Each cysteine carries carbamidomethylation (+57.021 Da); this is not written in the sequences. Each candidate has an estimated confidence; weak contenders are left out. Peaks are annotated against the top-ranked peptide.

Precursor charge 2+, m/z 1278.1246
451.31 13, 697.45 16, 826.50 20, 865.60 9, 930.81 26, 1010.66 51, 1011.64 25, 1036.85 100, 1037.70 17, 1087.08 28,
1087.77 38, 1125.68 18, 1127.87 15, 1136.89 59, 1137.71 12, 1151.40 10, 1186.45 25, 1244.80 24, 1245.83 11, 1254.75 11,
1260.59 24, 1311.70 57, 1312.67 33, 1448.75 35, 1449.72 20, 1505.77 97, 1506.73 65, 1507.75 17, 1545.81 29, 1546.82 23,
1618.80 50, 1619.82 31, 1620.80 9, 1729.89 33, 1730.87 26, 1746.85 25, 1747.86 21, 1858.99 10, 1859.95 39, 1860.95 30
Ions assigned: y3 = 451.31; y5 = 697.45; y6 = 826.50; y16++ = 930.81; y8 = 1010.66; y8 13C = 1011.64; y18++ = 1036.85; y19++ = 1087.08; y9 = 1125.68; y20++ = 1136.89; y21++ = 1186.45; b12 = 1244.80; b12 13C = 1245.83; y10 = 1254.75; y11 = 1311.70; y11 13C = 1312.67; y12 = 1448.75; y12 13C = 1449.72; y13 = 1505.77; y13 13C = 1506.73; b15 = 1545.81; b15 13C = 1546.82; y14 = 1618.80; y14 13C = 1619.82; b17 = 1729.89; b17 13C = 1730.87; y15 = 1746.85; y15 13C = 1747.86; b18 = 1858.99; y16 = 1859.95; y16 13C = 1860.95
Assignment: SPVVTPDIQIGHGEDAIEMDLYR, 99%
Modified residues: none
Formula: C111H175N29O38S
Calculated mass: 2554.2374 Da
Precursor error: -1.1 ppm
Matched intensity: 88%
Bonds covered: 16 of 22
Residues the ladder does not order: S1-P2, P6-D7, A16-I17, M19-D20, L21-R23

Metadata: Sample origin: Chlamydomonas reinhardtii. The proteins had been digested by trypsin. Fragmentation: CID. Low-resolution MS/MS; allow 0.5 m/z on fragment masses.